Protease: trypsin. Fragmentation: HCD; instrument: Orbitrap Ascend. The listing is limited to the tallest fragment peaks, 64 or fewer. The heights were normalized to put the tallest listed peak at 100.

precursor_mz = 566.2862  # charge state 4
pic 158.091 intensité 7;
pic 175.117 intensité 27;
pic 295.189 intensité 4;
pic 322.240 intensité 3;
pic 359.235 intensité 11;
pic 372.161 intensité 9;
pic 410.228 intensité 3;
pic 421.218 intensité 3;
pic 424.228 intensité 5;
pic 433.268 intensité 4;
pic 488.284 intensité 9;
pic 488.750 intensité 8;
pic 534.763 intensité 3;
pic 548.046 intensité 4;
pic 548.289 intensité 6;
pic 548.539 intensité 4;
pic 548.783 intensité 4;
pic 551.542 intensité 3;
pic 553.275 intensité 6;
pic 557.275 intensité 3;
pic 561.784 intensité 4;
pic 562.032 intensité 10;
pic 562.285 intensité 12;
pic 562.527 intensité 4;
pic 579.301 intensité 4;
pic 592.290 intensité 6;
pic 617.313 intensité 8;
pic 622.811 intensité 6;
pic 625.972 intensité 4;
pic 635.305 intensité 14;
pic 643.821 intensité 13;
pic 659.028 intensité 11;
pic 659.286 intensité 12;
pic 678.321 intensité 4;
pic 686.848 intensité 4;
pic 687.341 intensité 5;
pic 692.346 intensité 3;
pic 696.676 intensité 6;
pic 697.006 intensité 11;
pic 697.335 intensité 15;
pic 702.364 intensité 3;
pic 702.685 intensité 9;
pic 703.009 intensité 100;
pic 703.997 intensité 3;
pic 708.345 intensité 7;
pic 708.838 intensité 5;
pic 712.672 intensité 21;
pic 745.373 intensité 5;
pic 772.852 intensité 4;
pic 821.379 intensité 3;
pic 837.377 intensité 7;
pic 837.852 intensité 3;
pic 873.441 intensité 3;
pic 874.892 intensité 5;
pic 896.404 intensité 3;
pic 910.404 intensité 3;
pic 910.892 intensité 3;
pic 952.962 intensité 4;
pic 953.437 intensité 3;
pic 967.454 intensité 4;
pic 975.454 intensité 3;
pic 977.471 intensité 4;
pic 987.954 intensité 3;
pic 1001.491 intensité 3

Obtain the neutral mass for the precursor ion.
2261.116 Da, the result of (m/z minus 1.00728) times 4.

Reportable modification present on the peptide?
Yes, report a TMTpro tag on the N-terminus.

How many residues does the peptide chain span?
The peptide has 15 residues.

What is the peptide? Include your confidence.
(+304.21)-QREEEERQQQEEALR
Reliability: 0.99

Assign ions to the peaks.
175.12,y1
359.24,y3
488.28,y4
617.31,y5
745.37,y6
873.44,y7
1001.49,y8
579.30,y9++
643.82,y10++
708.35,y11++
772.85,y12++
837.38,y13++
433.27,b1
295.19,b2++
424.23,b4++
488.75,b5++
553.28,b6++
421.22,b7+++
592.29,b11+++
635.31,b12+++
987.95,b13++
696.68,b14+++
158.09,y1-NH3
622.81,b7-NH3++
686.85,b8-NH3++
561.78,prec-H2O++++
562.03,prec-NH3++++
562.29,prec-NH3++++ M+1
697.01,b14+++ M+1
697.34,b14+++ M+2

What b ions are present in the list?
b1, b2, b4, b5, b6, b7, b11, b12, b13 and b14.

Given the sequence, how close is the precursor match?
The mass error is -7.2 ppm, as the calculated m/z is 566.2903.